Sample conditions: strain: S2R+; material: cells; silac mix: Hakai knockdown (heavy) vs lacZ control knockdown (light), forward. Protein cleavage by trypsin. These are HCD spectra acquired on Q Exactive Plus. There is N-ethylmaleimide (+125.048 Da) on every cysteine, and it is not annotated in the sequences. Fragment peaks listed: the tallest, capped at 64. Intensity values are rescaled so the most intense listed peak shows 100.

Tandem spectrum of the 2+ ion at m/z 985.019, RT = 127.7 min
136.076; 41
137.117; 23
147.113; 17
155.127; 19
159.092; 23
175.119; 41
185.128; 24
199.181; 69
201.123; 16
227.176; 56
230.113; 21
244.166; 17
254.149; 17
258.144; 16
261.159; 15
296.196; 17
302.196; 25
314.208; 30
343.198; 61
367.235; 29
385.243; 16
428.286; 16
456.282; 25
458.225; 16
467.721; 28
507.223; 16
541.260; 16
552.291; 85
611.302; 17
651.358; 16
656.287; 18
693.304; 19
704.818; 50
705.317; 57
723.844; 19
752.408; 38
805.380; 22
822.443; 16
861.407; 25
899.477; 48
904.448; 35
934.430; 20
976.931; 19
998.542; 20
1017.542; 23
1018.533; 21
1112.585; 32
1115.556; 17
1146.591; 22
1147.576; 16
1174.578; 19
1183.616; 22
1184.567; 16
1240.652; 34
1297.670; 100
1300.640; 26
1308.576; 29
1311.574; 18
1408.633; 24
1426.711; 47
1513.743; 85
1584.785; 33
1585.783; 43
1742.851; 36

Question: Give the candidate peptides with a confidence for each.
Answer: IISAASEGGANVFTVSYFK[Label:13C(6)15N(2)]
Assignment confidence: probable

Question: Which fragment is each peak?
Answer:
ion	m/z
y12	1297.67
y4	552.29
y14	1513.74
a2	199.18
internal-ISAA	343.20
b2	227.18
y7	899.48
y13	1426.71
y15 M+1	1585.78
immonium Y	136.08
y6	752.41
y17	1742.85
y11	1240.65
y15	1584.79
y9	1112.59
b3	314.21
b4-18	367.24
y2	302.20
b5	456.28
y1-18	137.12
y10	1183.62
internal-SAA	230.11
y8	998.54
y1	155.13
b3-18	296.20
b4	385.24
a5	428.29
y5	651.36
internal-IS	201.12

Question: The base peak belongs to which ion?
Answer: m/z 1297.670 = y12; the last 12 residues (GGANVFTVSYFK), charge 1+.

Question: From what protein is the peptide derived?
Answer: Aspartate--tRNA ligase, cytoplasmic (AspRS, Q9XYM1), residues 253 to 271.

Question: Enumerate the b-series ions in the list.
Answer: b2, b3, b4 and b5.